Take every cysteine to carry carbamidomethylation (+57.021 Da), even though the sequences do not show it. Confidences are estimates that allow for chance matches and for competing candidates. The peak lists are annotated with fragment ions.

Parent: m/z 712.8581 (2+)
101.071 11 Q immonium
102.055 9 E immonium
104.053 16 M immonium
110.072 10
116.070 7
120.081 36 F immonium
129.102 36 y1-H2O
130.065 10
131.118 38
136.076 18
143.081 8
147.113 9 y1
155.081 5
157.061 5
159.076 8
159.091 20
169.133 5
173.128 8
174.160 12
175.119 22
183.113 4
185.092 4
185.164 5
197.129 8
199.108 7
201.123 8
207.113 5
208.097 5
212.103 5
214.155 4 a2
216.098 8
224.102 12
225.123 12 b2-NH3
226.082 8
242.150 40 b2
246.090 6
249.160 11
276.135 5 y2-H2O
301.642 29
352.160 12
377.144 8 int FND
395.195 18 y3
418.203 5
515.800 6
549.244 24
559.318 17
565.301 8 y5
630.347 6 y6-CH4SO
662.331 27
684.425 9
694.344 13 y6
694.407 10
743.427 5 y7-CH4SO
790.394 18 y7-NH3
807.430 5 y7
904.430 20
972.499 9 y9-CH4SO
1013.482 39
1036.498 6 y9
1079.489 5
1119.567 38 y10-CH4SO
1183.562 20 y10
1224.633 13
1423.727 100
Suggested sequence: LQFNDIEAVTM[Oxidation]K
Confidence: almost certain, 99%
Alternative assignments: n/a
Modified residues: oxidation on M11
Molecular formula: C62H101N15O21S
Mass error: -0.0 ppm
Matched intensity: 36%
Measured neutral mass: 1423.702 Da
Order taken from the database: L1-Q2, N4-D5, A8-V9, T10-M11

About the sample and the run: Source organism: Xenopus laevis. Recorded for this sample: material: calvaria bone (frontoparietal); time: stage NF60 (metamorphic tadpole). The digesting enzyme was trypsin. MS instrument: Q Exactive HF-X. Multiply charged fragments may be listed at their singly charged m/z, since the data were charge-deconvoluted.